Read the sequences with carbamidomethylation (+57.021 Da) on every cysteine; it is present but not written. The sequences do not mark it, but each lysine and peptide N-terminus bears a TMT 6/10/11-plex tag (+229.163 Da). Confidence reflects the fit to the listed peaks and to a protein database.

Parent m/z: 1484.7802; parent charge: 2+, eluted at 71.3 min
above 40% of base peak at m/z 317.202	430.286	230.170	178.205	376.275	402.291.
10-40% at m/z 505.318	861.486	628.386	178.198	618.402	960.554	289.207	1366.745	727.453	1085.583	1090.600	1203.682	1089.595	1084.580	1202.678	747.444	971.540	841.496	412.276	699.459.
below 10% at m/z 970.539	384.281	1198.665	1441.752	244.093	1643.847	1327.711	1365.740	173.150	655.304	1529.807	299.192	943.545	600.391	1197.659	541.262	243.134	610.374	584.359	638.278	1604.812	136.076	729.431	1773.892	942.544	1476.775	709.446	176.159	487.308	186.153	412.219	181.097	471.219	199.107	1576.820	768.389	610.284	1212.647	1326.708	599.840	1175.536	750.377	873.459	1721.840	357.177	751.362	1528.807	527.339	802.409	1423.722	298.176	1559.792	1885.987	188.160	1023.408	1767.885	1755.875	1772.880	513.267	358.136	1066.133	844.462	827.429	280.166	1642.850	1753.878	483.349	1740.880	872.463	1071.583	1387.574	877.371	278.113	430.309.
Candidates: {"SIPTVNENLENYYLEVNELEK": "99%"}
Formula: C127[13C]8H212N28[15N]2O44
Backbone bonds with an ion: 20 of 20
Species: Mus musculus
Precursor neutral mass: 2967.546 Da
Residues whose order the peaks leave open: none
Explained peaks: y1 +K = 376.275; y2 +E = 505.318; y3 +L = 618.402; y4 +E = 747.444; y5 +N = 861.486; y6 +V = 960.554; y7 +E = 1089.595; y8 +L = 1202.678; y9 +Y = 1365.740; y10 +Y = 1528.807; y11 +N = 1642.850; b1 +S = 317.202; b2 +I = 430.286; b3 +P = 527.339; b4 +T = 628.386; b5 +V = 727.453; b6 +N = 841.496; b7 +E = 970.539; b8 +N = 1084.580; b9 +L = 1197.659; b10 +E = 1326.708; y2-H2O = 487.308; y3-H2O = 600.391; y4-H2O = 729.431; y5-NH3 = 844.462; y6-H2O = 942.544; y7-H2O = 1071.583; y12-H2O = 1753.878; b2-H2O = 412.276; b4-H2O = 610.374; b5-H2O = 709.446; b11-NH3 = 1423.722; a1 = 289.207; a2 = 402.291; a5 = 699.459; internal PT-H2O = 181.097; internal PT = 199.107; internal LE = 243.134; internal NE = 244.093; internal NY = 278.113; internal PTV-H2O = 280.166; internal PTV = 298.176; internal ENL = 357.177; internal NEN = 358.136; internal PTVN = 412.219; internal NENL = 471.219; internal PTVNE = 541.262; internal PTVNEN = 655.304; imm Y = 136.076; intact tag = 230.170; y6-H2O isotope = 943.545; b7 isotope = 971.540; b8 isotope = 1085.583; y7 isotope = 1090.600; y8 isotope = 1203.682

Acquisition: Sample organism: Mus musculus. Conditions of this sample: run type: fraction series; material: liver; genotype: Hlcs floxed; time: 24 h fasted; tmt mix: eGFP-injected control and iCre-injected Hlcs liver knockout; fraction: 13. enzyme=trypsin. MS/MS on Orbitrap Fusion Lumos, fragmentation by HCD.